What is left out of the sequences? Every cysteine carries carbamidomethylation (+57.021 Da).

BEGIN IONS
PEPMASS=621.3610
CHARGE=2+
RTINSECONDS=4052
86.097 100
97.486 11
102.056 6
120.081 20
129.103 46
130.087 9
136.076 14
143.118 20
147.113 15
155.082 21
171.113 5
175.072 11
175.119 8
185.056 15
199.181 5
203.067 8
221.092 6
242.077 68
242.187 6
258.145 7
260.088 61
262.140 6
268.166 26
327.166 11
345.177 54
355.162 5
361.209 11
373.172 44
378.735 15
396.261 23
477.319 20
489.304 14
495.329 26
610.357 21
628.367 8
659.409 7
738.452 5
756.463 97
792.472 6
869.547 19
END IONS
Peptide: ESGVLPGIKVDK
Conf.: 99%
Not ruled out: nothing close
Modified residues: none | Share of listed intensity explained: 68% | Cleavages seen: 7 of 11 | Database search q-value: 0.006 | Order not fixed by the main ion series: E1-V4, G7-I8
Explained peaks:
147.113  y1
262.140  y2
361.209  y3
489.304  y4
659.409  y6
756.463  y7
378.735  y7 2+
869.547  y8
373.172  b4
129.103  y1-H2O
130.087  y1-NH3
738.452  y7-H2O
355.162  b4-H2O
102.056  a1
345.177  a4
143.118  internal GI-CO
155.082  internal PG
171.113  internal GI
242.187  internal IK
268.166  internal LPG
396.261  internal PGIK
495.329  internal PGIKV
610.357  internal PGIKVD
86.097  immonium L/I

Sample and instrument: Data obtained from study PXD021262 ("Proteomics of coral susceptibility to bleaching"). Conditions of this sample: organism: Montipora capitata; material: coral tissue and skeletal matrix. Digestion of the proteins employed trypsin. Tandem mass spectra were obtained on Q Exactive by means of HCD fragmentation.